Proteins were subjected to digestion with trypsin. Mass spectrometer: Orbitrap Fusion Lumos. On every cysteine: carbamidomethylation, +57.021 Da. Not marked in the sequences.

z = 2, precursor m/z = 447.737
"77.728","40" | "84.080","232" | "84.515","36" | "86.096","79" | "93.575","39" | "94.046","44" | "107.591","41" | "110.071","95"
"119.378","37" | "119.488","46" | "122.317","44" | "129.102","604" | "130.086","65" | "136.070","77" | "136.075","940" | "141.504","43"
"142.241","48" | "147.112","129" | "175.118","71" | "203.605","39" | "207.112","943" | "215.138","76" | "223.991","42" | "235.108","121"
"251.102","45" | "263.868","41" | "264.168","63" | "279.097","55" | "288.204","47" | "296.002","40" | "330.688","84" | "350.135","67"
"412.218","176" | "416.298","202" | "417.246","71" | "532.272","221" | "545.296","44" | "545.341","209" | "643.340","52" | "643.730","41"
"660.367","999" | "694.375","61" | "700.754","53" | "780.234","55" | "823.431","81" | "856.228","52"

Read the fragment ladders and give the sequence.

For the precursor at m/z 447.737 in charge state 2+, the neutral mass is 893.459 Da.

y ions read from the C-terminal end; the starting point is water plus a proton (19.018):
y1 147.112: +128.094 = K
y3 416.298: +269.186 = a gap that could be L/I + R
y4 545.341: +129.043 = E
y5 660.367: +115.026 = D
y6 823.431: +163.064 = Y
From the final y ion to the full peptide (MH+): 71.04 = A

b series from the N-terminal end, starting value H+ (1.007):
b2 235.108: +234.101 = a gap that could be A + Y, or F + S, or H + P
b3 350.135: +115.027 = D

That gives AYDE[gap 269.186]K; these steps do not settle the rest.

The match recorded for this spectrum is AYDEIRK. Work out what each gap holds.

The gap of 269.186 is IR, calculated 269.185.
Whole peptide: calculated 893.461 Da, measured 893.459.

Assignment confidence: almost certain
Assigned peaks: immonium K-NH3 (84.080), immonium L/I (86.096), y1-H2O (129.102), y1-NH3 (130.086), immonium Y (136.075), y1 (147.112), a2 (207.112), b2 (235.108), int YD-CO (251.102), y4-H2O++ (264.168), int YD (279.097), y5++ (330.688), b3 (350.135), y6++ (412.218), y3 (416.298), y4 (545.341), y5-NH3 (643.340), y5 (660.367), y6 (823.431)